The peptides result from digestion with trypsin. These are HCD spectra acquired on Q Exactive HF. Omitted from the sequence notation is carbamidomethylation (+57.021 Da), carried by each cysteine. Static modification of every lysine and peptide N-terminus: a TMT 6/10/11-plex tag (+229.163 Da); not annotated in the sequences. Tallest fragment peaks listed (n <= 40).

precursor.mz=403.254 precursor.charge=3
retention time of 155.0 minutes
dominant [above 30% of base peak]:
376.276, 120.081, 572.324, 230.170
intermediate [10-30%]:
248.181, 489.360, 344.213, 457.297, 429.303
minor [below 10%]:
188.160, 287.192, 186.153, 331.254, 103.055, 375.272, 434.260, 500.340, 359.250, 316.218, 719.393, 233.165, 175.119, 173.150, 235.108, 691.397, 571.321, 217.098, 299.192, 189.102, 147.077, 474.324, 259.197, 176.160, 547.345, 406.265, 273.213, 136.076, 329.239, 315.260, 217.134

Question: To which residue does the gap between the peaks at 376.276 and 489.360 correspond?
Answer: Between the peaks lies a gap of 113.084, matching leucine or isoleucine (L/I), for which the residue mass is 113.084.

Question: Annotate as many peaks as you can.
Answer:
* 376.276 = y1 +K
* 489.360 = y2 +L
* 287.192 = b1 +G
* 344.213 = b2 +G
* 457.297 = b3 +L
* 572.324 = b4 +D
* 719.393 = b5 +F
* 359.250 = y1-NH3
* 259.197 = a1
* 316.218 = a2
* 429.303 = a3
* 691.397 = a5
* 120.081 = immonium F
* 230.170 = intact tag

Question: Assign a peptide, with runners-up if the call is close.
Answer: {"GGLDFLK": "99%"}